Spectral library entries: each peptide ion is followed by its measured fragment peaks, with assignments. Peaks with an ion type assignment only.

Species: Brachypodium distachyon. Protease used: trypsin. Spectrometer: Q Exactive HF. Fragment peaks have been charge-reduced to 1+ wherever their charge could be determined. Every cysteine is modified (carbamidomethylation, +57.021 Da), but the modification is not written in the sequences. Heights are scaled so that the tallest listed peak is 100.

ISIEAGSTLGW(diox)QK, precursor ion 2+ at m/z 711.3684
129.102 (70) (y1-H2O)
130.086 (10) (y1-NH3)
143.117 (5) (internal-LG-CO)
147.113 (19) (y1)
171.112 (11) (internal-LG)
173.128 (51) (a2)
183.112 (12) (b2-H2O)
201.086 (7) (internal-EA)
201.123 (62) (b2)
215.139 (31) (internal-TL)
243.133 (38) (internal-IE)
257.159 (4) (y2-H2O)
258.144 (9) (y2-NH3)
275.169 (4) (y2)
296.196 (41) (b3-H2O)
312.154 (8) (internal-SIE-H2O)
330.165 (18) (internal-SIE)
401.203 (15) (internal-SIEA)
443.251 (9) (b4)
476.211 (18) (y3-NH3)
493.235 (14) (y3)
550.262 (53) (y4)
663.346 (20) (y5)
764.392 (21) (y6)
851.423 (20) (y7)
908.447 (86) (y8)
979.483 (100) (y9)
1090.511 (10) (y10-H2O)
1091.495 (8) (y10-NH3)
1108.523 (65) (y10)
1221.612 (11) (y11)
1308.636 (12) (y12)
Match probability: 90%

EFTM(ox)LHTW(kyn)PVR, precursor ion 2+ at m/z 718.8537
110.072 (25) (immonium H)
120.081 (35) (immonium F)
169.134 (23) (internal-PV-CO)
175.119 (76) (y1)
197.129 (12) (internal-PV)
249.093 (14) (internal-TM(ox))
249.124 (44) (a2)
259.109 (13) (b2-H2O)
274.185 (6) (y2)
277.120 (13) (b2)
354.212 (7) (y3-NH3)
360.157 (14) (b3-H2O)
371.240 (65) (y3)
507.194 (17) (b4-H2O)
544.288 (22) (y4-NH3)
561.316 (45) (y4)
580.801 (8) (y9^2)
662.364 (75) (y5)
799.421 (100) (y6)
912.502 (39) (y7)
1096.586 (8) (y9-CH4SO)
Match probability: 90%

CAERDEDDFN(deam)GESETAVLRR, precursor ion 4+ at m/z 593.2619
112.087 (2) (immonium R-NH3)
120.081 (59) (immonium F)
133.043 (8) (a1)
175.119 (12) (y1)
204.080 (14) (a2)
217.082 (2) (internal-ES)
232.076 (5) (b2)
235.108 (3) (internal-DF-CO)
263.102 (2) (internal-DF)
302.098 (1) (internal-N(deam)GE)
381.150 (2) (b6^2)
401.178 (2) (internal-ERD)
427.280 (1) (y3-NH3)
438.661 (3) (b7^2)
526.348 (3) (y4-NH3)
597.380 (2) (y5-NH3)
615.216 (2) (b5-NH3)
632.242 (3) (b5)
698.429 (4) (y6-NH3)
715.456 (7) (y6)
844.498 (3) (y7)
859.291 (2) (b7-NH3)
876.310 (7) (b7)
914.505 (2) (y8-NH3)
931.531 (24) (y8)
973.328 (6) (b8-H2O)
991.342 (58) (b8)
1042.565 (2) (y9-H2O)
1060.572 (8) (y9)
1117.595 (55) (y10)
1138.401 (3) (b9)
1215.605 (15) (y11-NH3)
1232.623 (100) (y11)
1361.670 (4) (y12-H2O)
1379.691 (23) (y12)
1494.716 (6) (y13)
1609.746 (2) (y14)
2120.943 (6) (y18-H2O)
2138.963 (10) (y18)
2191.982 (2) (y19-H2O)
2209.984 (9) (y19)
Match probability: 98%

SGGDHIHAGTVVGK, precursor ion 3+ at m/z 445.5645
110.072 (38) (immonium H)
117.066 (19) (a2)
129.102 (100) (y1-H2O)
130.087 (25) (y1-NH3)
145.061 (23) (b2)
147.113 (31) (y1)
186.123 (12) (y2-H2O)
187.107 (4) (y2-NH3)
202.082 (4) (b3)
204.134 (45) (y2)
240.134 (10) (internal-GTV-H2O)
258.145 (4) (internal-GTV)
303.204 (23) (y3)
310.114 (9) (internal-GDH)
352.658 (5) (b7^2)
367.136 (4) (internal-GGDH)
454.162 (4) (b5)
458.205 (5) (b10-H2O^2)
560.350 (11) (y6)
631.375 (15) (y7)
768.432 (12) (y8)
1247.644 (7) (y13)
Match probability: 99%

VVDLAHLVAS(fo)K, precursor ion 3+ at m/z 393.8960
110.072 (39) (immonium H)
129.102 (19) (y1-H2O)
130.087 (11) (y1-NH3)
147.113 (11) (y1)
171.149 (100) (a2)
187.108 (8) (internal-VD-CO)
199.144 (19) (b2)
201.123 (68) (internal-DL-CO)
209.103 (16) (internal-AH)
215.103 (12) (internal-VD)
223.156 (5) (internal-HL-CO)
229.118 (35) (internal-DL)
244.130 (9) (y2-H2O)
251.150 (12) (internal-HL)
262.140 (10) (y2)
322.188 (23) (internal-LAH)
328.188 (5) (internal-VDL)
333.175 (13) (y3)
341.698 (5) (y6^2)
350.220 (4) (internal-HLV)
377.214 (7) (y7^2)
421.256 (12) (internal-AHLV)
432.247 (24) (y4)
433.761 (4) (y8^2)
435.269 (4) (internal-LAHL)
437.215 (18) (internal-DLAH)
508.286 (3) (b10-H2O^2)
545.330 (25) (y5)
682.385 (25) (y6)
753.423 (25) (y7)
866.505 (3) (y8)
981.538 (14) (y9)
Match probability: 90%